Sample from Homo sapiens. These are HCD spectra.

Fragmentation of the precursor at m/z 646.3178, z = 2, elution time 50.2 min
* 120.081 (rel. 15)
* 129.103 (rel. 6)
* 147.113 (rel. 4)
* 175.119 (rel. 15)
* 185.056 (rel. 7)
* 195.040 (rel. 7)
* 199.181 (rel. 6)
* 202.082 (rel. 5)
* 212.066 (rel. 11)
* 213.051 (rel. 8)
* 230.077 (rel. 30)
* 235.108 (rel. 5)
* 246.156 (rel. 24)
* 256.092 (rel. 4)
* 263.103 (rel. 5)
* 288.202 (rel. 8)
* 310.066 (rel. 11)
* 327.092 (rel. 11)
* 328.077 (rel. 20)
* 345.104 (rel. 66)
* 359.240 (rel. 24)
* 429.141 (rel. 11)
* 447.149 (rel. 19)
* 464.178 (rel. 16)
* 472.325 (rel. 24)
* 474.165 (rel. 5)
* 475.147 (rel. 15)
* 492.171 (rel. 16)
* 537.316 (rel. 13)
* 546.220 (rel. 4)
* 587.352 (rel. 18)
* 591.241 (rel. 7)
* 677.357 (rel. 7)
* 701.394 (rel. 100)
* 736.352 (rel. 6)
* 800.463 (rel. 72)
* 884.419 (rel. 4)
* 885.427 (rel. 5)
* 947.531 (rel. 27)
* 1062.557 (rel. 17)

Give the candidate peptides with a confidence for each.
- DNDFVNDIIAR [99%]

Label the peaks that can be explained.
  120.081 F immonium
  175.119 y1+
  202.082 a2+
  212.066 b2-H2O+
  213.051 b2-NH3+
  230.077 b2+
  235.108 internal-DF-CO
  246.156 y2+
  263.103 internal-DF
  327.092 b3-H2O+
  328.077 b3-NH3+
  345.104 b3+
  359.240 y3+
  464.178 a4+
  472.325 y4+
  474.165 b4-H2O+
  475.147 b4-NH3+
  492.171 b4+
  587.352 y5+
  591.241 b5+
  701.394 y6+
  800.463 y7+
  947.531 y8+
  1062.557 y9+